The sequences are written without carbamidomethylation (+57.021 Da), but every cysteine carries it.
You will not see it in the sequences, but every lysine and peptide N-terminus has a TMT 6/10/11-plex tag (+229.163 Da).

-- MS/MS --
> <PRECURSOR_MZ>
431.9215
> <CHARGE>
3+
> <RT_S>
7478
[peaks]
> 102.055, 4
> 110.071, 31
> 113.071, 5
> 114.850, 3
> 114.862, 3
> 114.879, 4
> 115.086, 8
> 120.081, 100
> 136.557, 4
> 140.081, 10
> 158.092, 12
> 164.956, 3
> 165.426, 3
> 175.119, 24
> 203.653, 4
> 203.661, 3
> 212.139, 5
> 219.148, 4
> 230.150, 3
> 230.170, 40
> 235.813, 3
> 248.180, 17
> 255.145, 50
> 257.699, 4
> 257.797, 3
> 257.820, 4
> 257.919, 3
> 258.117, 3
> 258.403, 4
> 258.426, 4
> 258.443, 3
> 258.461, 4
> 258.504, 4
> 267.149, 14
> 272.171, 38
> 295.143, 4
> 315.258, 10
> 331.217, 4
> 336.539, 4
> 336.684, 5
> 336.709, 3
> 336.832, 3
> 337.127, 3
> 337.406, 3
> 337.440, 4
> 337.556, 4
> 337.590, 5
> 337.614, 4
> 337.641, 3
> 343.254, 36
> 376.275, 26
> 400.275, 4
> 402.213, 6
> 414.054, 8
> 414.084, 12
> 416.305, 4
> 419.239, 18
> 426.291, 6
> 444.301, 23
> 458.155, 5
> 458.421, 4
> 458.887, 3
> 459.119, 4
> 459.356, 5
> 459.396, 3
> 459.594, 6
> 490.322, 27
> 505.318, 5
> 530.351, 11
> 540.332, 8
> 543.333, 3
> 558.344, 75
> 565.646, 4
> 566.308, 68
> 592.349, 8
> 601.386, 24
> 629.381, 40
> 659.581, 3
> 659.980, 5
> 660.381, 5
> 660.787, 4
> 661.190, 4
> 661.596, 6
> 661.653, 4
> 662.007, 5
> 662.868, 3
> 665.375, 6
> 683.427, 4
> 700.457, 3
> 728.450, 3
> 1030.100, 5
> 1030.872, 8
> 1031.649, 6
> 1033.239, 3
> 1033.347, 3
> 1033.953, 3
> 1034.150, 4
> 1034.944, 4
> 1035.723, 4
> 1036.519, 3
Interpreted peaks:
  175.12 y1
  272.17 y2
  419.24 y3
  566.31 y4
  665.38 y5
  343.25 b1
  444.30 b2
  558.34 b3
  629.38 b4
  728.45 b5
  158.09 y1-NH3
  255.15 y2-NH3
  402.21 y3-NH3
  426.29 b2-H2O
  540.33 b3-H2O
  315.26 a1
  416.31 a2
  530.35 a3
  601.39 a4
  700.46 a5
  267.15 internal FF-CO
  295.14 internal FF
  120.08 imm F
  230.17 intact tag
Proposed peptide: LTNAVFFPR
Estimated confidence: 99%
Mods: only the fixed ones; Theoretical neutral mass: 1292.7444 Da; Precursor error: -1.3 ppm; Backbone bonds with an ion: 8 of 8; Taxon: Mus musculus; Order taken from the database: none

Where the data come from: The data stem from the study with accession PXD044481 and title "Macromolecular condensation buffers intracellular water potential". Sampled organism(s): Mus musculus. Sample details: material: primary lung fibroblasts; tmt channels: control, hypoosmotic, hyperosmotic, low temperature, high temperature (duplicates) mixed in one run. Peptides were produced with trypsin as the protease. Which instrument and fragmentation? Q Exactive and HCD.